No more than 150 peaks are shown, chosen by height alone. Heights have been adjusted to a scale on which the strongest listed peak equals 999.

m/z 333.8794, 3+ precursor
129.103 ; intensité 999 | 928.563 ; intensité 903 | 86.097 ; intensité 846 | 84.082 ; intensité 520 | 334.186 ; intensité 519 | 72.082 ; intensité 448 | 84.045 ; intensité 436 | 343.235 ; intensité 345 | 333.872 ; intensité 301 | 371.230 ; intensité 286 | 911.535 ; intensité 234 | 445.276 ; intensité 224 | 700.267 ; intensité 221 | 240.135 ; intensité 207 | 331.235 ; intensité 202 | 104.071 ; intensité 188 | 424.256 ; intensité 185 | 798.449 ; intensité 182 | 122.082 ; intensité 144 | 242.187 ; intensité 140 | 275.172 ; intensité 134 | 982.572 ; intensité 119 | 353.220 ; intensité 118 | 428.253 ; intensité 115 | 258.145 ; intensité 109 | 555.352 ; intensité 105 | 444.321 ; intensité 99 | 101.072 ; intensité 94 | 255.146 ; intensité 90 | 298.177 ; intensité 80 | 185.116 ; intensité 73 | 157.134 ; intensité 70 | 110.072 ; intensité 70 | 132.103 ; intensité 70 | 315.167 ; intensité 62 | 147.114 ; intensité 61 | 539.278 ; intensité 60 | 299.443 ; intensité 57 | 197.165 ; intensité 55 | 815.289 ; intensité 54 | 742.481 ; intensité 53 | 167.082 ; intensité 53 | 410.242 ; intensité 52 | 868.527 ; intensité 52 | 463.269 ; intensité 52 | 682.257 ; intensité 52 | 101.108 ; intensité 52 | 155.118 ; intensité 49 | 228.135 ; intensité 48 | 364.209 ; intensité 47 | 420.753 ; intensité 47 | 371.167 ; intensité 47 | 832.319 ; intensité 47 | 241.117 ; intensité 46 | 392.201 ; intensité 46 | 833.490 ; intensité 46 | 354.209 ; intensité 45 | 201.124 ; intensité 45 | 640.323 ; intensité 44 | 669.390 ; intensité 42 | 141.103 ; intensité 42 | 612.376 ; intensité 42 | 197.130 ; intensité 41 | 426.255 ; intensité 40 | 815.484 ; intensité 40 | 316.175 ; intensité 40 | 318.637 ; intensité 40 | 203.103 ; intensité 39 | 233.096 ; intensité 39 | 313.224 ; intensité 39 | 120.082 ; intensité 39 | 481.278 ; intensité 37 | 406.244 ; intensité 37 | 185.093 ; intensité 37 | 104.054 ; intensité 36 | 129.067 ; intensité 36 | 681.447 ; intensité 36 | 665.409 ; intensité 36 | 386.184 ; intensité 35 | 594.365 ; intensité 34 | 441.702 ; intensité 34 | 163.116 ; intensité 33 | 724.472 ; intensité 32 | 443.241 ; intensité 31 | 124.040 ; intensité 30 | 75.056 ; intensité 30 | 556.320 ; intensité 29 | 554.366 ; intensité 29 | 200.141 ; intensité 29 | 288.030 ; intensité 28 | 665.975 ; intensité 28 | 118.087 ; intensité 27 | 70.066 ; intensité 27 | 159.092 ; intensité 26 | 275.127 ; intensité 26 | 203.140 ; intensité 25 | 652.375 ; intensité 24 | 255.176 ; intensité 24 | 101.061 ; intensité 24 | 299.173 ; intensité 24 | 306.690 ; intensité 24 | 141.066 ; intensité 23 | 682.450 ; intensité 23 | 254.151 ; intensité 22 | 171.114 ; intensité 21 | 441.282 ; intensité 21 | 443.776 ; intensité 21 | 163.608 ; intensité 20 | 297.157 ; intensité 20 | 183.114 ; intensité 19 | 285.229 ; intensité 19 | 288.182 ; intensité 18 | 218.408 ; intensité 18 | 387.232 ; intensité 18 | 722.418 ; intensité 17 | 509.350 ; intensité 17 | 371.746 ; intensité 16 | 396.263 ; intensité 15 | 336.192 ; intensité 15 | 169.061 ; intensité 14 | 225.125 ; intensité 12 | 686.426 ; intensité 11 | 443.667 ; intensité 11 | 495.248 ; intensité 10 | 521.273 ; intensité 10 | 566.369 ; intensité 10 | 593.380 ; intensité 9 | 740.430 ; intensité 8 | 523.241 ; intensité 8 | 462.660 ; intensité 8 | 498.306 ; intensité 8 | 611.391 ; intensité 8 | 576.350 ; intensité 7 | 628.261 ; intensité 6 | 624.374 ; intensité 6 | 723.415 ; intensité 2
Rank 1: KEIGQLKAI - confident, 99%
PTMs: none
Mass error: +3.9 ppm
Explained intensity: 35%
Protein match: Vacuolar protein sorting-associated protein 41 homolog (VPS41, P49754)
Location: 437-445
Species: Homo sapiens
Order not fixed by the main ion series: K1-E2
Explained peaks:
mz,ion
132.103,y1
203.140,y2
331.235,y3
444.321,y4
742.481,y7
371.746,y7^2+
258.145,b2
371.230,b3
428.253,b4
669.390,b6
868.527,b8
313.224,y3-18
555.352,y5-17
612.376,y6-17
306.690,y6-17^2+
240.135,b2-18
241.117,b2-17
353.220,b3-18
410.242,b4-18
539.278,b5-17
652.375,b6-17
426.255,b8-17^2+
101.108,a1
343.235,a3
299.173,internal-IGQ
441.282,internal-QLKA
84.045,imm. E-18
84.082,imm. K-17
86.097,imm. L/I
101.072,imm. Q

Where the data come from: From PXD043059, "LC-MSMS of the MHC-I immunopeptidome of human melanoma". Sampled organism(s): Homo sapiens. Enzyme: none (no digestion step). Measured on orbitrap.